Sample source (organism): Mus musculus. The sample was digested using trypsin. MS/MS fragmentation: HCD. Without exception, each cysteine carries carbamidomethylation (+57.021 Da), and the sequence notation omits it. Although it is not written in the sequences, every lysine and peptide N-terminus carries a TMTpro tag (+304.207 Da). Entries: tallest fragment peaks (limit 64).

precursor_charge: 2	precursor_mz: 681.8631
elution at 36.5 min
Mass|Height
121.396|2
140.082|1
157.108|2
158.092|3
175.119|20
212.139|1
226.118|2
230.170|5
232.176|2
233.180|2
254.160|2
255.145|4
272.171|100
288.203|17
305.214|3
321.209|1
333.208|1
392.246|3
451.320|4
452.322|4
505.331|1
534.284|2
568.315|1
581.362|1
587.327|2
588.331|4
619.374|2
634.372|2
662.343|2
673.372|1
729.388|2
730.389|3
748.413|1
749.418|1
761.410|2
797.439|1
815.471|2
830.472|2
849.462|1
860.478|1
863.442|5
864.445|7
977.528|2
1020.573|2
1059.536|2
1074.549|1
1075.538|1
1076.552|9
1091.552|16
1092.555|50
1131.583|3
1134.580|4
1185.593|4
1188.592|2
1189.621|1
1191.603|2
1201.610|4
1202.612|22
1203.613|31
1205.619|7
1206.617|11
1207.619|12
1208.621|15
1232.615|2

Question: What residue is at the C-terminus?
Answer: Arginine (R).

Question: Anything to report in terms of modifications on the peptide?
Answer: No modifications to list.

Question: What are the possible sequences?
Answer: SINEDIDPR
ID confidence: 99%
Could also be: none

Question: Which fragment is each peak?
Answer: y2 272.171, y1 175.119, b7 1091.552, b5 863.442, y2-NH3 255.145, whole tag 305.214, b1 392.246, y1-NH3 158.092, b3 619.374, y2-H2O 254.160, y1-H2O 157.108, b4 748.413, b2 505.331

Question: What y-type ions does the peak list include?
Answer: y1 and y2.